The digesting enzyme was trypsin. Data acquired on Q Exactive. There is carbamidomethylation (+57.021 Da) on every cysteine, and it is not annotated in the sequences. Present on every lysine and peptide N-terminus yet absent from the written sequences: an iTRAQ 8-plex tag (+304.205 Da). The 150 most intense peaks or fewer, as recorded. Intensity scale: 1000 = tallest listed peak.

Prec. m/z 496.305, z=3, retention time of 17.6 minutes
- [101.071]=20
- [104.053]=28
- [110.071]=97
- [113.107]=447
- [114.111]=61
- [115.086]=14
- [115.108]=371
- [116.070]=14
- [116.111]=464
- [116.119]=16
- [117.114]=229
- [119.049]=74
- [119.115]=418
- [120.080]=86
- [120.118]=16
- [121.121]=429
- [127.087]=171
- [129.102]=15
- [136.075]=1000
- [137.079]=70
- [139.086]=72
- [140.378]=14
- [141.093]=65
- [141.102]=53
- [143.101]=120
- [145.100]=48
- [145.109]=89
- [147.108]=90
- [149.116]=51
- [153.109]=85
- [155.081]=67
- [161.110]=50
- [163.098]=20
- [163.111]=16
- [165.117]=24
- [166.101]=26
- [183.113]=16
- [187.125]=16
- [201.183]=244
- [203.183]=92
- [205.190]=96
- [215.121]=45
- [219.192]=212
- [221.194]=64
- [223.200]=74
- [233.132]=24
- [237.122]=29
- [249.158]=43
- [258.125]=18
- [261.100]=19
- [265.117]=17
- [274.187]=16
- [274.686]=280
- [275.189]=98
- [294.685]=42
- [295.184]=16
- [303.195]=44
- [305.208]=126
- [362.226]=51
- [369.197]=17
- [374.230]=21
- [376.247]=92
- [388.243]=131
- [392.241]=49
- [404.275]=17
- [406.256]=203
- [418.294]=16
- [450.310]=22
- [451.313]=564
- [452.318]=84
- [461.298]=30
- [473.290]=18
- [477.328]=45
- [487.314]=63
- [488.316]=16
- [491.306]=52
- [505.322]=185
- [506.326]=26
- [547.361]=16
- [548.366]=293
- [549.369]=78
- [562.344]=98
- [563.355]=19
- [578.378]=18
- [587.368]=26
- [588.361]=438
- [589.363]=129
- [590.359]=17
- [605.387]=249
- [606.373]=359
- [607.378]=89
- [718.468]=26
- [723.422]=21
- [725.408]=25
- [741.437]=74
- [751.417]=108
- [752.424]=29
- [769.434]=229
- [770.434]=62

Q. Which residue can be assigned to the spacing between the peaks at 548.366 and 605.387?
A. Observed difference: 57.021. Matching residue: glycine (G). Residue mass: 57.021.

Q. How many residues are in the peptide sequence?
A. Peptide length = 8 residues.

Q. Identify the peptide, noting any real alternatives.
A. {"TVTYIGPK": 0.99}

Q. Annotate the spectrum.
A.
mz,ion
113.11,tag reporter
114.11,tag reporter
115.11,tag reporter
116.11,tag reporter
116.12,tag reporter
117.11,tag reporter
119.12,tag reporter
120.12,tag reporter
121.12,tag reporter
127.09,int(GP-CO)
136.08,Imm-Y
137.08,Imm-Y+i
155.08,int(GP)
237.12,int(TY-CO)
265.12,int(TY)
274.69,y2(2+)
275.19,y2(2+)+i
294.69,y3-NH3(2+)
295.18,y3-NH3(2+)+i
303.20,y3(2+)
305.21,intact tag
406.26,b1
451.31,y1
452.32,y1+i
477.33,a2
487.31,b2-H2O
488.32,b2-H2O+i
505.32,b2
506.33,b2+i
548.37,y2
549.37,y2+i
578.38,a3
588.36,b3-H2O
589.36,b3-H2O+i
605.39,y3
606.37,b3
607.38,b3+i
718.47,y4
741.44,a4
751.42,b4-H2O
752.42,b4-H2O+i
769.43,b4
770.43,b4+i